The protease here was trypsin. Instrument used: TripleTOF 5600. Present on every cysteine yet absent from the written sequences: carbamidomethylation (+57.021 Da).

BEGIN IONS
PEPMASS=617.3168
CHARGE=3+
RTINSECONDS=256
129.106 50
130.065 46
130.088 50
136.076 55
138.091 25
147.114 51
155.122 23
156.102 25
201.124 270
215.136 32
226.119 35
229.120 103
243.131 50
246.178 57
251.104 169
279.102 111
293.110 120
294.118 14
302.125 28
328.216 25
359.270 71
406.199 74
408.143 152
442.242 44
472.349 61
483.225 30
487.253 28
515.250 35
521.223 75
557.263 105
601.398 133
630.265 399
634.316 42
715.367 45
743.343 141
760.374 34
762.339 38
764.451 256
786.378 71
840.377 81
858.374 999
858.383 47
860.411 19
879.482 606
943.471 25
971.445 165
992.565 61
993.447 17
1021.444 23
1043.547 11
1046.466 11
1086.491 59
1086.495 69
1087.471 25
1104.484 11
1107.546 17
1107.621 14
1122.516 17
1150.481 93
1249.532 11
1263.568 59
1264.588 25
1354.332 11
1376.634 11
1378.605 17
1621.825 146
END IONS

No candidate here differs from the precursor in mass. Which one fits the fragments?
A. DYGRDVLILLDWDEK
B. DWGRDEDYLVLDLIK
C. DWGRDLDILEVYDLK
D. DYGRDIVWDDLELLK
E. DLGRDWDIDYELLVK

The answer is DLGRDWDIDYELLVK, option E.

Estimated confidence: very strong, 99%
Explained peaks: 130.088 y1-NH3, 136.076 imm Y, 147.114 y1, 201.124 a2, 229.120 b2, 246.178 y2, 359.270 y3, 406.199 internal YEL, 408.143 internal DYE, 442.242 b4, 472.349 y4, 521.223 internal IDYE, 557.263 b5, 601.398 y5, 743.343 b6, 764.451 y6, 840.377 b7-H2O, 858.374 b7, 879.482 y7, 971.445 b8, 992.565 y8, 1086.491 b9, 1249.532 b10, 1378.605 b11, 1621.825 y13